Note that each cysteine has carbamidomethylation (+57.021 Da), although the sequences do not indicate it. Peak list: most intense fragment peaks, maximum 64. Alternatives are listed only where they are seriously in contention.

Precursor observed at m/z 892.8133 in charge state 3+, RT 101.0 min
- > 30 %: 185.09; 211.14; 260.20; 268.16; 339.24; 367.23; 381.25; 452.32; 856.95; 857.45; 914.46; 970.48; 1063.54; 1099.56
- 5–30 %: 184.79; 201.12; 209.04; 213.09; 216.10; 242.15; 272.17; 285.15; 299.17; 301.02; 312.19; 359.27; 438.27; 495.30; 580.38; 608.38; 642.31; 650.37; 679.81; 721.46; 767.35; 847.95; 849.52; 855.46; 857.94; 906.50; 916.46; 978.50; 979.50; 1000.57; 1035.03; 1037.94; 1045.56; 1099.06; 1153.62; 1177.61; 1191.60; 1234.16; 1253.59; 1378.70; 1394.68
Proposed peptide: IPLGVAGIQN[Deamidated]SGGPDWLGGRIEEVLK
How sure: fairly high
Runners-up: n/a
Modified residues: deamidation on N10
Cleavages seen: 12 of 25
Species: Nitrospira moscoviensis
Observed mass: 2675.418 Da
Order not fixed by the main ion series: I1-P2, L3-G4, S11-D15, W16-L17, G18-E23, L25-K26
Fragment annotation: 211.14 = b2, 242.15 = int(AGI), 260.20 = y2, 268.16 = int(PLG), 285.15 = int(GVAG), 299.17 = int(GIQ), 359.27 = y3, 367.23 = int(PLGV), 381.25 = b4, 438.27 = int(PLGVA), 580.38 = a7, 608.38 = b7, 650.37 = y11++, 721.46 = b8, 847.95 = y16-H2O++, 849.52 = b9, 856.95 = y16++, 857.45 = y16++ 13C, 914.46 = y17++, 978.50 = y18++, 1000.57 = y9, 1035.03 = y19++, 1063.54 = y20++, 1099.06 = y21++, 1099.56 = y21++ 13C

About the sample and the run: The sample analysed here came from Nitrospira moscoviensis. Digestion enzyme: trypsin. The peptides were measured on Q Exactive.